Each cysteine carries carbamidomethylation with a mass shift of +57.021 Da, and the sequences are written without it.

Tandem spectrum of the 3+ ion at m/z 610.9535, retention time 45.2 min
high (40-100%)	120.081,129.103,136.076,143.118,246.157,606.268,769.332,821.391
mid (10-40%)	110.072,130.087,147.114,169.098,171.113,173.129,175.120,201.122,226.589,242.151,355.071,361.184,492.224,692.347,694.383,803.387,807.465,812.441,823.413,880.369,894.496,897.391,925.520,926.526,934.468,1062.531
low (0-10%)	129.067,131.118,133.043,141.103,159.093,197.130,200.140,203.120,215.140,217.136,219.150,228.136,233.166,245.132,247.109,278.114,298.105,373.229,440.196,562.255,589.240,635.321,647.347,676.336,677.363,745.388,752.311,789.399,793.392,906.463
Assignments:
y(1)+ +R 175.120
y(2)+ +A 246.157
y(3)+ +D 361.184
y(4)+ +M 492.224
y(5)+ +N 606.268
y(6)+ +Y 769.332
y(7)+ +Q 897.391
b(3)+ +KML 373.229
b(5)+ +FD 635.321
b(6)+ +G 692.347
b(7)+ +E 821.391
b(8)+ +I 934.468
b(9)+ +Q 1062.531
y(5)-NH3+ 589.240
y(6)-NH3+ 752.311
y(7)-NH3+ 880.369
y(7)-H2O++ 440.196
a(7)+ 793.392
internal ML-CO 217.136
internal IQ 242.151
internal ML 245.132
internal YN 278.114
immonium F 120.081
immonium Y 136.076
Match: KMLFDGEIQYNMDAR
Estimated confidence: firm, 99%
Formula: C79H123N21O25S2
Precursor mass error: -2.9 ppm
Backbone bonds with an ion: 11 of 14
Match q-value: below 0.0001
Precursor neutral mass: 1829.839 Da

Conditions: Organism of origin: Arabidopsis thaliana. Recorded for this sample: strain: Col-0; genotype: wild type; treatment: 15N metabolic labelling. Proteolysis was carried out with trypsin. Tandem mass spectra were obtained on Orbitrap Exploris 240 by means of HCD fragmentation.